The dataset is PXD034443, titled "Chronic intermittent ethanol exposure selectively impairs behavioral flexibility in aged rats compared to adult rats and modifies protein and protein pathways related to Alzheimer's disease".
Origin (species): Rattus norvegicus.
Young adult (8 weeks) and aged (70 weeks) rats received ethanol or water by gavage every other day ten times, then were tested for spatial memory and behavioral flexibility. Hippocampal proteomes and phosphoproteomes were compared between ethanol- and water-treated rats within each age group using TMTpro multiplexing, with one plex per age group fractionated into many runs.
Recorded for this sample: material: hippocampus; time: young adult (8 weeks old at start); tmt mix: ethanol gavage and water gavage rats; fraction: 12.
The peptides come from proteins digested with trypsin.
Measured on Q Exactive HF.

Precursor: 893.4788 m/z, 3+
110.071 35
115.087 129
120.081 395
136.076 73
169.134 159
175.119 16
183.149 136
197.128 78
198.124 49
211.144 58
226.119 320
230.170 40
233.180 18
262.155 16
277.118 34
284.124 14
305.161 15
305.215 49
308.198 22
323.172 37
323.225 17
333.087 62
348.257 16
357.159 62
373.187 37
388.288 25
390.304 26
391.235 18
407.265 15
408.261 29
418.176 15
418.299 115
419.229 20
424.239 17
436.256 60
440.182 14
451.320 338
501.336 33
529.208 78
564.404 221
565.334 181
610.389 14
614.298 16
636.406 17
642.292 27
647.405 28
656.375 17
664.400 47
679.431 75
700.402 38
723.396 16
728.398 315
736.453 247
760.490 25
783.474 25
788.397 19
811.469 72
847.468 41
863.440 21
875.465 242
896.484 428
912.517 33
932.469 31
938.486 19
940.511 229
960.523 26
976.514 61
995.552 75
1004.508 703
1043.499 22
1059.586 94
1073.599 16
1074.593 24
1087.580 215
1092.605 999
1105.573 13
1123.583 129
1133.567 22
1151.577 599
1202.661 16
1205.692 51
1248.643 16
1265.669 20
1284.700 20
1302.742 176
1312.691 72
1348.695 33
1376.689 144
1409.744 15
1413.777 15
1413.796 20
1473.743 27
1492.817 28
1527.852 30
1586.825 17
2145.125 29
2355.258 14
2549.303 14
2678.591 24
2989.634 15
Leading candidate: (tmtpro)-LM(ox)YFEFPQPLPVC(cam)GDIK(tmtpro)
Confidence in the match: 99%
Other contenders: n/a
Theoretical neutral mass: 2677.4145 Da; Explained intensity: 88%; Bond coverage: 15 of 16; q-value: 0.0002; Protein's organism: Rattus norvegicus; Neutral mass: 2677.415 Da; Residues the ladder does not order: P7-Q8
Assigned peaks: {"120.081": "F immonium", "136.076": "Y immonium", "169.134": "PV-CO internal", "183.149": "PL-CO internal", "197.128": "PV internal", "198.124": "PQ-CO internal", "211.144": "PL internal", "226.119": "PQ internal", "277.118": "FE internal", "305.215": "tag ion", "308.198": "PLP internal", "323.172": "PQP internal", "333.087": "C(cam)GD internal", "357.159": "PVC(cam) internal", "373.187": "FPQ internal", "390.304": "a1", "407.265": "PLPV internal", "418.299": "b1", "436.256": "PQPL internal", "440.182": "YFE internal", "451.320": "y1", "501.336": "b2-CH4SO", "529.208": "PVC(cam)GD internal", "564.404": "y2", "565.334": "b2", "642.292": "PVC(cam)GDI internal", "664.400": "b3-CH4SO", "679.431": "y3", "700.402": "a3", "728.398": "b3", "736.453": "y4", "811.469": "b4-CH4SO", "847.468": "a4", "875.465": "b4", "896.484": "y5", "940.511": "b5-CH4SO", "976.514": "a5", "995.552": "y6", "1004.508": "b5", "1074.593": "y7-H2O", "1087.580": "b6-CH4SO", "1092.605": "y7", "1123.583": "a6", "1133.567": "b6-H2O", "1151.577": "b6", "1205.692": "y8", "1302.742": "y9", "1312.691": "b8-CH4SO", "1348.695": "a8", "1376.689": "b8", "1409.744": "b9-CH4SO", "1413.777": "y10-NH3", "1473.743": "b9", "1527.852": "y11", "1586.825": "b10"}